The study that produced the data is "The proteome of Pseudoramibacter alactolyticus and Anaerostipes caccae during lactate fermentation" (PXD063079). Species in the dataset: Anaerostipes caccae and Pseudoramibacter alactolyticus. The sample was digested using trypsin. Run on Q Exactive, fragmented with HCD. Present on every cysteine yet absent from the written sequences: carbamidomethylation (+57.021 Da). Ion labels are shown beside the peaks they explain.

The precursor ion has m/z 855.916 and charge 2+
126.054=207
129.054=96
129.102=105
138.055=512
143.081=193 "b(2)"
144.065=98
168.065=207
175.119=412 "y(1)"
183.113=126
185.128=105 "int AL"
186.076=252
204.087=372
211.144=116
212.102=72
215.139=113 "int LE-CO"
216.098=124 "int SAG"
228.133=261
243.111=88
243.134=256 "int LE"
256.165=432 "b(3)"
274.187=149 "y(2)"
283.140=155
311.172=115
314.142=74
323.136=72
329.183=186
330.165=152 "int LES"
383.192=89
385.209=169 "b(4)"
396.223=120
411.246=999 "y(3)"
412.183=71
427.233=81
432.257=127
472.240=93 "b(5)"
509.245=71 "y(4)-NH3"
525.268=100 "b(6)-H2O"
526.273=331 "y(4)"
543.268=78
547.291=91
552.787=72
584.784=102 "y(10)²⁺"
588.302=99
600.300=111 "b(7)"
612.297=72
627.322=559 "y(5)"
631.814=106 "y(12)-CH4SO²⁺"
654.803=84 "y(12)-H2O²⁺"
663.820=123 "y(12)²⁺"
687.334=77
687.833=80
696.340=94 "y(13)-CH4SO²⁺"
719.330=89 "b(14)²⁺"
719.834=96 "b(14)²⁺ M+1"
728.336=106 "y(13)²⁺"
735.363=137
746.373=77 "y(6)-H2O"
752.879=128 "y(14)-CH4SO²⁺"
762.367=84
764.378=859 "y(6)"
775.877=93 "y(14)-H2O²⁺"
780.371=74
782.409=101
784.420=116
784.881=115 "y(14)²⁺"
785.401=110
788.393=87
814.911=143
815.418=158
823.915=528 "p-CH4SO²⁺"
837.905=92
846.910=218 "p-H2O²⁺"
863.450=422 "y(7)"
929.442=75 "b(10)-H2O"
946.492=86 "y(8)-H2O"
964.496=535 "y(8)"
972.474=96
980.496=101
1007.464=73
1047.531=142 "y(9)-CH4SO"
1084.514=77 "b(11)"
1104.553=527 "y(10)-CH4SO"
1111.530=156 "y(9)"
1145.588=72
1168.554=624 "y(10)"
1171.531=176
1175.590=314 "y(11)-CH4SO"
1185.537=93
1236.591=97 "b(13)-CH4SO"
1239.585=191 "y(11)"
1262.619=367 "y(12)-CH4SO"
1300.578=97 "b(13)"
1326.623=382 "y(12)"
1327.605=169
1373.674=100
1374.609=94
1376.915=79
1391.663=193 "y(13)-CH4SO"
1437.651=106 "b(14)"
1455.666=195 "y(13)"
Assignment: AALESAGM[Oxidation]TVHTDHVR, 99%
Calculated monoisotopic mass: 1709.8155 Da
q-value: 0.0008
Protein: LUD domain-containing protein (HMP0721_2472, E6MKD6)
Taxon: Pseudoramibacter alactolyticus
Observed mass: 1709.817 Da
Order not fixed by the main ion series: none